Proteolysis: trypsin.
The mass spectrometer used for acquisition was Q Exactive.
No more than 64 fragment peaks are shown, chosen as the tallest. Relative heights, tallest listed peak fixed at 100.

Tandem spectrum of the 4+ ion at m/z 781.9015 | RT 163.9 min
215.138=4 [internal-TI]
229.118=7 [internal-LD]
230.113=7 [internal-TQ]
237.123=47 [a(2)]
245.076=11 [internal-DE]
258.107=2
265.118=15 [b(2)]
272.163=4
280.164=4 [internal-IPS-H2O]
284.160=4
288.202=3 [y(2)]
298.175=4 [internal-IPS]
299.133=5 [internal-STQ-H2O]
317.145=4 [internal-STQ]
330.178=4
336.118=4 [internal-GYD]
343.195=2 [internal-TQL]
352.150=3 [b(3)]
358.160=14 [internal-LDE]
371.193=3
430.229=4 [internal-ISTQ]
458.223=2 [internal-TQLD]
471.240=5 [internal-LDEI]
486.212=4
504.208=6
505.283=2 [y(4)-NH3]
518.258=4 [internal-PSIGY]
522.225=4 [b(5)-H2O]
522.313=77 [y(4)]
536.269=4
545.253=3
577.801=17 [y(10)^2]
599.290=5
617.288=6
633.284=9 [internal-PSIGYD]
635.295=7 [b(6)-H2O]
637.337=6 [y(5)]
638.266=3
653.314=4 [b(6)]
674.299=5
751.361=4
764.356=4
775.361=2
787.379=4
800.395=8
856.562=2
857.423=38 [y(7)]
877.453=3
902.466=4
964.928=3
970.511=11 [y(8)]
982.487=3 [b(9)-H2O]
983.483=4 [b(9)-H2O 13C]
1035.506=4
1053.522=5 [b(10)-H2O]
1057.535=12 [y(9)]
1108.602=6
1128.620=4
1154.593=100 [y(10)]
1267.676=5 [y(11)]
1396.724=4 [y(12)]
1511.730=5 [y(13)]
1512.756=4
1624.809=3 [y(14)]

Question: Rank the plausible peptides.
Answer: TYSSTIFLSAISTQLDEIPSIGYDPHLR (prob. 99%)

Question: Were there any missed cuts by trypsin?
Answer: Missed cleavages: none.

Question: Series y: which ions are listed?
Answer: y2, y4, y5, y7, y8, y9, y10, y11, y12, y13 and y14.

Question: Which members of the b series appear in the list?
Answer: b2, b3 and b6.